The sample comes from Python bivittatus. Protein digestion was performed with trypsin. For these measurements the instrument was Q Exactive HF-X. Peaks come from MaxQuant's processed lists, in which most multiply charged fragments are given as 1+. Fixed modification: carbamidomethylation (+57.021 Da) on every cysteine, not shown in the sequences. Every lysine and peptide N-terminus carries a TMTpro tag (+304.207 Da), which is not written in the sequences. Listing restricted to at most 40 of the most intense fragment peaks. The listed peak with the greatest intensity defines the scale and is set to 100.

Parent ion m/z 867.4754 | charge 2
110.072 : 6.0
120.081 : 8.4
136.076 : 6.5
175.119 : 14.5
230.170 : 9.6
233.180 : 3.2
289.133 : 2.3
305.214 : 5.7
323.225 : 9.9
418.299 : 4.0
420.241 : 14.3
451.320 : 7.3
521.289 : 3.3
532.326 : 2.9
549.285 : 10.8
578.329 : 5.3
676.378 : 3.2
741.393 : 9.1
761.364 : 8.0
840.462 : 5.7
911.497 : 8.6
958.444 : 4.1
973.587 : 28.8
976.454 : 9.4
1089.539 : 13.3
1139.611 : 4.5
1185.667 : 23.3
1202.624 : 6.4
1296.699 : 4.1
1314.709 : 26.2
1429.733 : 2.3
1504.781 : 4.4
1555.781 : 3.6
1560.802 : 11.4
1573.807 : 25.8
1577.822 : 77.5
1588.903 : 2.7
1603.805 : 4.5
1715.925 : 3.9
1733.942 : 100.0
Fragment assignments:
175.119: y1
532.326: y4
973.587: y8
1185.667: y10
1314.709: y11
420.241: b1
549.285: b2
761.364: b4
976.454: b6
1089.539: b7
1202.624: b8
289.133: y2-NH3
1296.699: y11-H2O
958.444: b6-H2O
521.289: a2
1733.942: p
305.214: cleaved tag
Top candidate: DEPDTNLLLLMR
Estimated confidence: confident
Modifications: only the fixed ones
Formula: C69[13C]7H129N17[15N]2O24S
Theoretical neutral mass: 1732.9354 Da
Intensity explained: 55%
Cleavages seen: 7 of 11
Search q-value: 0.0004
Precursor neutral mass: 1732.936 Da
Residues the ladder does not order: P3-D4, T5-N6, L9-M11